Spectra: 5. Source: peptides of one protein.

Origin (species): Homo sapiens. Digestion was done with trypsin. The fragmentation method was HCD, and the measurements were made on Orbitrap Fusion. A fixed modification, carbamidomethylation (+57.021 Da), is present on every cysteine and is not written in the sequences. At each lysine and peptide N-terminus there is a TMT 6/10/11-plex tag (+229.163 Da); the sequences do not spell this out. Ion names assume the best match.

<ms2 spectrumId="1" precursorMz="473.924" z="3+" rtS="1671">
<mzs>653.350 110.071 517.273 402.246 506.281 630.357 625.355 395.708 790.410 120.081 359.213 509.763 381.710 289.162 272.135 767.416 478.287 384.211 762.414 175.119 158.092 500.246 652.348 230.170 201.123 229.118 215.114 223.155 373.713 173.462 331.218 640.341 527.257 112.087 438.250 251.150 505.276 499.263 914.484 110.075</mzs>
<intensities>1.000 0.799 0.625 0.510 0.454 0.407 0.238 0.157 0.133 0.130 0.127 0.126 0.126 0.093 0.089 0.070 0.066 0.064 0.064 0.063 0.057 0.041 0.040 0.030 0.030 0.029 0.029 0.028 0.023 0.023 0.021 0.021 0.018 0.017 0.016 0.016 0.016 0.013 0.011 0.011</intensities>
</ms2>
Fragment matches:
175.119 → y1
289.162 → y3
402.246 → y4
517.273 → y5
630.357 → y6
767.416 → y7
384.211 → y7²⁺
914.484 → y8
359.213 → b1
506.281 → b2
653.350 → b3
790.410 → b4
395.708 → b4²⁺
509.763 → b6²⁺
158.092 → y1-NH3
215.114 → y2-NH3
272.135 → y3-NH3
499.263 → y5-H2O
500.246 → y5-NH3
331.218 → a1
478.287 → a2
625.355 → a3
762.414 → a4
201.123 → internal ID-CO
223.155 → internal HI-CO
229.118 → internal ID
251.150 → internal HI
110.071 → imm. H
112.087 → imm. R-NH3
120.081 → imm. F
230.170 → cleaved tag
Shortlist:
1) EFFHIDIGGR - 99%

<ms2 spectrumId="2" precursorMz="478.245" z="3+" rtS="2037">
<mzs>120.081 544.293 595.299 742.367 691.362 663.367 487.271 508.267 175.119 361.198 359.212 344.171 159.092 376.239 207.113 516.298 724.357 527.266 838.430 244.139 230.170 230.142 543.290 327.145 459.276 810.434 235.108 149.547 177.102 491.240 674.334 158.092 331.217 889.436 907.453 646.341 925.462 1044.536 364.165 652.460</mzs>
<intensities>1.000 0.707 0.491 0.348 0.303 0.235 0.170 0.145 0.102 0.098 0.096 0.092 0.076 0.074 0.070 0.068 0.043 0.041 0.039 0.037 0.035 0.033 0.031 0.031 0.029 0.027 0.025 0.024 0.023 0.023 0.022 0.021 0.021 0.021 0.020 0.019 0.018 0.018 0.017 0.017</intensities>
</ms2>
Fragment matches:
175.119 → y1
361.198 → y2
508.267 → y3
595.299 → y4
742.367 → y5
889.436 → y6
359.212 → b1
487.271 → b2
544.293 → b3
691.362 → b4
838.430 → b5
925.462 → b6
158.092 → y1-NH3
344.171 → y2-NH3
491.240 → y3-NH3
724.357 → y5-H2O
527.266 → b3-NH3
674.334 → b4-NH3
907.453 → b6-H2O
331.217 → a1
459.276 → a2
516.298 → a3
663.367 → a4
810.434 → a5
207.113 → internal FS-CO
235.108 → internal FS
120.081 → imm. F
159.092 → imm. W
230.170 → cleaved tag
Shortlist:
1) EQGFFSFWR - 99%

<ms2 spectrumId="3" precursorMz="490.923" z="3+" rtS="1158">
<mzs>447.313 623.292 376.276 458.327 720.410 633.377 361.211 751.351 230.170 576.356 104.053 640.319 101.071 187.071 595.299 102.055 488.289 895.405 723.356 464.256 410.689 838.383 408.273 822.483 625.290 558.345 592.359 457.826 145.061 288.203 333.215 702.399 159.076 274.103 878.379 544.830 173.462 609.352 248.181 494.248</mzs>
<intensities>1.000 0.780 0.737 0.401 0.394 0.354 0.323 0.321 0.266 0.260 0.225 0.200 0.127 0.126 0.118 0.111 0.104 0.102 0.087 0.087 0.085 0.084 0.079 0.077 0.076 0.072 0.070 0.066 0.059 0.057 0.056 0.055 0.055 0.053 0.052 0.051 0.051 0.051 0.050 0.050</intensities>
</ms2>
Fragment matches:
376.276 → y1
447.313 → y2
576.356 → y3
633.377 → y4
720.410 → y5
361.211 → b1
623.292 → b3
751.351 → b4
838.383 → b5
895.405 → b6
558.345 → y3-H2O
702.399 → y5-H2O
878.379 → b6-NH3
333.215 → a1
464.256 → a2
595.299 → a3
723.356 → a4
145.061 → internal SG
159.076 → internal GE-CO
187.071 → internal GE
274.103 → internal SGE
101.071 → imm. Q
102.055 → imm. E
104.053 → imm. M
230.170 → cleaved tag
Shortlist:
1) MMMQSGEAK - 99%

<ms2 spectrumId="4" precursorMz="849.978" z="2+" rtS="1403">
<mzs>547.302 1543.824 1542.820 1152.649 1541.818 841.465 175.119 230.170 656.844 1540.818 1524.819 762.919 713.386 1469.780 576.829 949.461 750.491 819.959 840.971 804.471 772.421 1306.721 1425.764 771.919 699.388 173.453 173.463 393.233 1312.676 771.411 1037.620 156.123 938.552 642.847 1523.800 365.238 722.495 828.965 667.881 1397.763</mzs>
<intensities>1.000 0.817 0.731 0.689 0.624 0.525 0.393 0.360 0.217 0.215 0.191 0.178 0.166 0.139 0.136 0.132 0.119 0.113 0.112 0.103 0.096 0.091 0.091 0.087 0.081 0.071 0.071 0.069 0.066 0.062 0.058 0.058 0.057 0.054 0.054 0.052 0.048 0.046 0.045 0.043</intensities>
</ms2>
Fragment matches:
175.119 → y1
547.302 → y4
949.461 → y8
1306.721 → y9
393.233 → b1
750.491 → b2
938.552 → b4
1037.620 → b5
1152.649 → b6
576.829 → b6²⁺
1312.676 → b7
656.844 → b7²⁺
1425.764 → b8
713.386 → b8²⁺
1524.819 → b9
762.919 → b9²⁺
365.238 → a1
722.495 → a2
1397.763 → a8
840.971 → p-H2O²⁺
841.465 → p-NH3²⁺
230.170 → cleaved tag
Shortlist:
1) YKGMVDCLVR - 99%

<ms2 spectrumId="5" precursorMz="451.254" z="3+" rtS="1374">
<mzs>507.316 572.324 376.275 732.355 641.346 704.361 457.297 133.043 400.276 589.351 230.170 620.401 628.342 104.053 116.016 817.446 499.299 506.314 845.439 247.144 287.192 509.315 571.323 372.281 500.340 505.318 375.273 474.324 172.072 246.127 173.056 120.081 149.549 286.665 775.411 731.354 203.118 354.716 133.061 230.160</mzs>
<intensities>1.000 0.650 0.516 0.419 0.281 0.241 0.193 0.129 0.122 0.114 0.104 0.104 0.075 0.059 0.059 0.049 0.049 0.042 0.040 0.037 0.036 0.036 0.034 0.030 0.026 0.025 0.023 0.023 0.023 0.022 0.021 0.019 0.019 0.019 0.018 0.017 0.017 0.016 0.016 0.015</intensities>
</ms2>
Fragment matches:
376.275 → y1
507.316 → y2
620.401 → y3
287.192 → b1
400.276 → b2
457.297 → b3
572.324 → b4
732.355 → b5
845.439 → b6
372.281 → a2
704.361 → a5
817.446 → a6
173.056 → internal GD
104.053 → imm. M
133.043 → imm. C(cam)
230.170 → cleaved tag
Shortlist:
1) GLGDCIMK - 99%

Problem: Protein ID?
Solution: ADP/ATP translocase 4 (SLC25A31, Q9H0C2).

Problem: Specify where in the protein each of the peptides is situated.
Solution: YKGMVDCLVR (63-72), EQGFFSFWR (76-84), GLGDCIMK (168-175), MMMQSGEAK (250-258), EFFHIDIGGR (306-315).

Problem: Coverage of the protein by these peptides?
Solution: Out of 315 residues, 46; that is 15%.